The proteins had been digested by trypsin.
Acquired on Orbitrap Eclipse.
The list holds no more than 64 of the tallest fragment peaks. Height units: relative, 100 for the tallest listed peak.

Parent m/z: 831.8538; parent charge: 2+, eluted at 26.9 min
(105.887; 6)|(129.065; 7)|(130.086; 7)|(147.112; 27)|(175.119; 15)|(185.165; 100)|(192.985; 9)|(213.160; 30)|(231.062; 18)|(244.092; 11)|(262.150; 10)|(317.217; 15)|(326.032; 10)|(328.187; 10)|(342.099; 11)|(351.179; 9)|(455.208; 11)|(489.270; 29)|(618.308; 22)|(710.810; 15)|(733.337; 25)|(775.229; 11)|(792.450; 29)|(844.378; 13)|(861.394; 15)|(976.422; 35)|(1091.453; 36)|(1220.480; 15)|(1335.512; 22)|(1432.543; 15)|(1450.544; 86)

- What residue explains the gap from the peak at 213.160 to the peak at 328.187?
  Peak-to-peak difference 115.027; matches aspartate (D), residue mass 115.027.

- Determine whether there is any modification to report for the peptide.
  Negative.

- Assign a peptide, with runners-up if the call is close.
  VIDDEDDQDEGDAVK
Certainty: 99%

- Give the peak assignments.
  185.165 a2 | 1450.544 y13 | 1091.453 y10 | 976.422 y9 | 213.160 b2 | 489.270 y5 | 147.112 y1 | 733.337 y7 | 1335.512 y12 | 618.308 y6 | 231.062 int(DD) | 861.394 y8 | 1220.480 y11 | 317.217 y3 | 1432.543 y13-H2O | 844.378 y8-NH3 | 244.092 int(DQ) | 328.187 b3 | 130.086 y1-NH3

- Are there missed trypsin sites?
  Count: 0.

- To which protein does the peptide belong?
  SWI2/SNF2-containing PHD finger protein (TGME49_236970, S8EW83), residues 986 to 1000.

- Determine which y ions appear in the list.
  y1, y3, y5, y6, y7, y8, y9, y10, y11, y12 and y13.

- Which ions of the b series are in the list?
  b2 and b3.